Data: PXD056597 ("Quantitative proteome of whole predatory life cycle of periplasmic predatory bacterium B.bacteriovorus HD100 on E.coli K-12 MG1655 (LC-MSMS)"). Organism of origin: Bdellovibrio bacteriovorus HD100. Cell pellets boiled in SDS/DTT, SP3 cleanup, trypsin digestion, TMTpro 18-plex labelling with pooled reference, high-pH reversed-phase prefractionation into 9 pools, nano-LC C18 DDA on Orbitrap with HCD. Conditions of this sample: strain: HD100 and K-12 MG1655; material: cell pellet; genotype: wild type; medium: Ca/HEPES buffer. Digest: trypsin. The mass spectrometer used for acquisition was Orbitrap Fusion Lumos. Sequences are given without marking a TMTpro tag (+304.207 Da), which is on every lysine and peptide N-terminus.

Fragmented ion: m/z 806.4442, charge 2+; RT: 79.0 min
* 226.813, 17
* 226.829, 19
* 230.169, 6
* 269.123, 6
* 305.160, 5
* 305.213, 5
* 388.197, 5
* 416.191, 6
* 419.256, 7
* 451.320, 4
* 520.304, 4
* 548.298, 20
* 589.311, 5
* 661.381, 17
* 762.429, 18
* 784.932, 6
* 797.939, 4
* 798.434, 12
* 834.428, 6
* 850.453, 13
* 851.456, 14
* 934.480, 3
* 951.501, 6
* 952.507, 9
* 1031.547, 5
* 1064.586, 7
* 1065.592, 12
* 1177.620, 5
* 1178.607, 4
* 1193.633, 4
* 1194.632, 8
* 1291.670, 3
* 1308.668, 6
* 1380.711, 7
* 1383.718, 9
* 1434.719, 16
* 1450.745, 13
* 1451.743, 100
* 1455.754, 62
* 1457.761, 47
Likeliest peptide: NEITPGNFIFR (prob. 99%)
PTMs: only the fixed ones
Chemical formula: C68[13C]7H115N17[15N]2O20
Calculated mass: 1610.8741 Da
Explained intensity: 27%
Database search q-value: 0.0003
Measured neutral mass: 1610.874 Da
Order taken from the database: P5-F8, I9-R11
Explained peaks: internal PGN 269.123 | y2-NH3 305.160 | tag ion 305.213 | internal PGNF 416.191 | b1 419.256 | a2 520.304 | b2 548.298 | b3 661.381 | b4 762.429 | y7 850.453 | y7 isotope 851.456 | y8-NH3 934.480 | y8 951.501 | y9 1064.586 | b8 1177.620 | y10 1193.633